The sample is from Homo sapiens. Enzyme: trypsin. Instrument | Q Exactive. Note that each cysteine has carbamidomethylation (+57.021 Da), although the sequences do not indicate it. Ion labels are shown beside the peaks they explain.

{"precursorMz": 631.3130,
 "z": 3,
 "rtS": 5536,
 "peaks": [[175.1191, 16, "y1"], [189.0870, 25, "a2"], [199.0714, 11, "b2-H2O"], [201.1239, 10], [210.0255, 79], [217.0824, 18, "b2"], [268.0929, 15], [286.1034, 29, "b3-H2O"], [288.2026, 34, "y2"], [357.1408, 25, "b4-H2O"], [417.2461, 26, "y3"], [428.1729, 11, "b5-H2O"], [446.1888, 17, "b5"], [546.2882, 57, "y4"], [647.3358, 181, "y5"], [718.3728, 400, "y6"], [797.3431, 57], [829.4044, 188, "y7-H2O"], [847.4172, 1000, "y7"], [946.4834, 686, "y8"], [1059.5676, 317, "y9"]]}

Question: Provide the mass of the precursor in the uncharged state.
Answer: The neutral mass is 1890.917 Da, from (m/z − 1.00728) × 3.

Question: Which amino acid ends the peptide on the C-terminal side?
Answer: R, that is, arginine.

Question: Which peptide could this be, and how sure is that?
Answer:
  N[+0.9840]TSAASTAQLVEATEELR (0.98)

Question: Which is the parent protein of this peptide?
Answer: Laminin subunit beta-2 (LAMB2, P55268), residues 1249 to 1266.

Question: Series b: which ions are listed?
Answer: b2 and b5.

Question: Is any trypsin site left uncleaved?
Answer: Zero.